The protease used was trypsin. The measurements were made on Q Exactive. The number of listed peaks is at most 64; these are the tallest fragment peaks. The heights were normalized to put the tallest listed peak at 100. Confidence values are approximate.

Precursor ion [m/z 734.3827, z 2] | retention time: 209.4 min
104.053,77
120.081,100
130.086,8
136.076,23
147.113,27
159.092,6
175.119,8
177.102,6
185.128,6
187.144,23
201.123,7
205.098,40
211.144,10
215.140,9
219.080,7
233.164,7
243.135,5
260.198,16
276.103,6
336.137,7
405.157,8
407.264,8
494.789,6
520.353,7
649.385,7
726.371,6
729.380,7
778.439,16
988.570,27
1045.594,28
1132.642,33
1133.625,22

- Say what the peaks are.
  y1 +K = 147.113; y2 +I = 260.198; y3 +F = 407.264; y4 +L = 520.353; y5 +E = 649.385; y6 +E = 778.439; y8 +PL = 988.570; y8²⁺ = 494.789; y9 +G = 1045.594; y10 +S = 1132.642; b2 +FG = 205.098; b3 +M = 336.137; y1-NH3 = 130.086; b4-H2O = 405.157; a2 = 177.102; PL internal = 211.144; LE-CO internal = 215.140; MS internal = 219.080; LE internal = 243.135; GMS internal = 276.103; PLEELF internal = 729.380; imm M = 104.053; imm F = 120.081

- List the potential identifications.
  FGMSGPLEELFIK - 0.99